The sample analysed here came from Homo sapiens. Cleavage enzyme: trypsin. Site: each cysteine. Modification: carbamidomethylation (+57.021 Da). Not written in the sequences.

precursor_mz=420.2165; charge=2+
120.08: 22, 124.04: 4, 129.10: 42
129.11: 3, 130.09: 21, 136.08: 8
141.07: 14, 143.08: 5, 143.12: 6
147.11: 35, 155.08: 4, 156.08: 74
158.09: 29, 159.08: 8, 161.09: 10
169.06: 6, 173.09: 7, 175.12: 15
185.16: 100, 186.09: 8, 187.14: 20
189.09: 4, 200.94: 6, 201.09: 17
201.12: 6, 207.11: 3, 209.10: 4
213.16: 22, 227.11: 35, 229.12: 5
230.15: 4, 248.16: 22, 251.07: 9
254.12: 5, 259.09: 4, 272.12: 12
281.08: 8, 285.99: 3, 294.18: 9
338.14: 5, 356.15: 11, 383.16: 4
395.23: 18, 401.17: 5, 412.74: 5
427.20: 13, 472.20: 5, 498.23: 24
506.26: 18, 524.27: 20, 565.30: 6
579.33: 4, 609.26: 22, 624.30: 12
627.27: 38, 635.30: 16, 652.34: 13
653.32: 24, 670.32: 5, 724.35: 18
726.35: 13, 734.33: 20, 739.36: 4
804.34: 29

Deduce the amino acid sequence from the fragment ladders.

Precursor m/z = 420.2165, charge = 2+, neutral mass = 838.418 Da.

y-ion series, C-terminus onward, starting at 19.018 (water plus a proton):
y1 156.08: +137.06 = H
y2 227.11: +71.03 = A
y3 356.15: +129.04 = E
y4 427.20: +71.05 = A
y5 498.23: +71.03 = A
y6 627.27: +129.04 = E
y7 726.35: +99.08 = V
Remainder from the last y ion to MH+: 113.08 = L/I

The sequence assigned to this spectrum is LVEAAEAH, and its computed mass is 838.418 Da. Note that the steps do not separate L from I.

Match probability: 0.99
Matched peaks:
  156.08 y1
  185.16 a2
  209.10 y2-H2O
  213.16 b2
  227.11 y2
  254.12 int. EAA-H2O
  272.12 int. EAA
  338.14 y3-H2O
  356.15 y3
  395.23 b4-H2O
  401.17 int. EAAE
  427.20 y4
  498.23 y5
  609.26 y6-H2O
  627.27 y6
  726.35 y7